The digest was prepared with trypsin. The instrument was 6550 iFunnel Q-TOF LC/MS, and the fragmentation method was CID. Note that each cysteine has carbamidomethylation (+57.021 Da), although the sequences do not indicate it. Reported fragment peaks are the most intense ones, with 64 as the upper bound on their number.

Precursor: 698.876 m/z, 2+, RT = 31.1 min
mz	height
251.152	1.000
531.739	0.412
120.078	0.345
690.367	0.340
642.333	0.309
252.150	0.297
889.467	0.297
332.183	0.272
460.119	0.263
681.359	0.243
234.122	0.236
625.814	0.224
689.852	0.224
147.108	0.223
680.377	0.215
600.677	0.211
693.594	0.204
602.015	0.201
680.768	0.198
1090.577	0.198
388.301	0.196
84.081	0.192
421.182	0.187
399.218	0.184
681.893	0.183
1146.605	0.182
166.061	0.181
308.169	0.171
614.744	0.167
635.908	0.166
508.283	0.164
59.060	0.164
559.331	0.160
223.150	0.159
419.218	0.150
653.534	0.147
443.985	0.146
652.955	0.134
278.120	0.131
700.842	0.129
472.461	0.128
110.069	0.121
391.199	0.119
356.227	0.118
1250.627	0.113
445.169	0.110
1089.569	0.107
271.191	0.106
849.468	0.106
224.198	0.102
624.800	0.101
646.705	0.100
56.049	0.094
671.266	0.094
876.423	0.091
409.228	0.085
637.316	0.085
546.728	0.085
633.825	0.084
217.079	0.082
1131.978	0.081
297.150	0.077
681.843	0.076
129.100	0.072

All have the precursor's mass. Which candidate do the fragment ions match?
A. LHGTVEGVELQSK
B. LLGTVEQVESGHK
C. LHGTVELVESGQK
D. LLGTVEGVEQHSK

Result: C, LHGTVELVESGQK. Matches among the b and y ions: 9 for A, 3 for B, 11 for C and 3 for D.

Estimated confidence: near certain, 99%
Fragment matches: 84.081: immonium K-NH3, 110.069: immonium H, 129.100: y1-H2O, 223.150: a2, 251.152: b2, 308.169: b3, 391.199: b4-H2O, 419.218: y4, 508.283: b5, 625.814: b12²⁺, 633.825: y12-NH3²⁺, 637.316: b6, 642.333: y12²⁺, 689.852: p-H2O²⁺, 690.367: p-NH3²⁺, 849.468: b8, 889.467: y8, 1089.569: y10, 1146.605: y11, 1250.627: b12